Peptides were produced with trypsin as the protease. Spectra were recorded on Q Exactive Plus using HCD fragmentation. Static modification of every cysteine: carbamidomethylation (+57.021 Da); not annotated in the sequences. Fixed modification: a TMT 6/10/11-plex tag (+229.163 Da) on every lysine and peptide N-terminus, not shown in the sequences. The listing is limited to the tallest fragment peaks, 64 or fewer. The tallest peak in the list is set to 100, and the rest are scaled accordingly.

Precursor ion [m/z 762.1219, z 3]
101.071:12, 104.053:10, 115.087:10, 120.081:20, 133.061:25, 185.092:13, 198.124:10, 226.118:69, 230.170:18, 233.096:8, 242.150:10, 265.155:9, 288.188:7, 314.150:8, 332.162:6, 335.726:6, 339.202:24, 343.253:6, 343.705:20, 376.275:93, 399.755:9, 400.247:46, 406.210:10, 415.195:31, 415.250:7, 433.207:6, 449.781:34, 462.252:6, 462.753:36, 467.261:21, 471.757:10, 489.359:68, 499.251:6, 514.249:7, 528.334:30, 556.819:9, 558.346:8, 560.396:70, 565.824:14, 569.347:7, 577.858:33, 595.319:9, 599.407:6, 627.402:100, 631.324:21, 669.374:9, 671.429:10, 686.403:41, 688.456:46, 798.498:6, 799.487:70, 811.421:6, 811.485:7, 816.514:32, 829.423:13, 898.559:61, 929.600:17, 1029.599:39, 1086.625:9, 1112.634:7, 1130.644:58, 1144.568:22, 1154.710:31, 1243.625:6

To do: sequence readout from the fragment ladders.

The precursor sits at m/z 762.1219 with charge 3+, so the neutral mass is 2283.344 Da.

In the y series, reading runs from the C-terminus and begins at water plus a proton (19.018):
y1 376.275: +357.257 = K(+229.16)
y2 489.359: +113.084 = L/I
y3 560.396: +71.037 = A
y4 688.456: +128.060 = Q
y5 816.514: +128.058 = Q
y6 929.600: +113.086 = L/I
y8 1154.710: +225.110 = a gap that fits P + Q (order open)
The whole peptide (MH+) lies 1129.64 above the last y ion, matching an open gap

b ions, from the N-terminus, starting at a proton (1.007):
b1 343.253: +342.246 = L/I with the terminal +229.16
b3 558.346: +215.093 = a gap that fits N + T, or Q + S (order open)
b4 686.403: +128.057 = Q
b5 799.487: +113.084 = L/I
b6 898.559: +99.072 = V
b7 1029.599: +131.040 = M
b8 1130.644: +101.045 = T

From these steps alone: L[gap 215.093]QLVMT[gap 225.110]LQQALK. L stands for leucine or isoleucine, which have the same mass.

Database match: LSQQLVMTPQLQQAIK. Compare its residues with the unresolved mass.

Gap 215.093 -> SQ (215.091)
Gap 225.110 -> PQ (225.111)
Total: 2283.339 Da calculated, 2283.344 Da from the precursor.

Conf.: 99%
Fragment ions: {"imm. Q": 101.071, "imm. M": 104.053, "int PQ-CO": 198.124, "int PQ": 226.118, "whole tag": 230.170, "int MT": 233.096, "int QL": 242.150, "int VMT": 332.162, "int PQL": 339.202, "b1": 343.253, "y1": 376.275, "y5-NH3 2+": 400.247, "int PQLQ": 467.261, "y2": 489.359, "b3": 558.346, "y3": 560.396, "y8-NH3 2+": 569.347, "y8 2+": 577.858, "int PQLQQ": 595.319, "b4-NH3": 669.374, "y4-NH3": 671.429, "b4": 686.403, "y4": 688.456, "b5": 799.487, "y5": 816.514, "b6": 898.559, "y6": 929.600, "b7": 1029.599, "b8-H2O": 1112.634, "b8": 1130.644, "y8": 1154.710}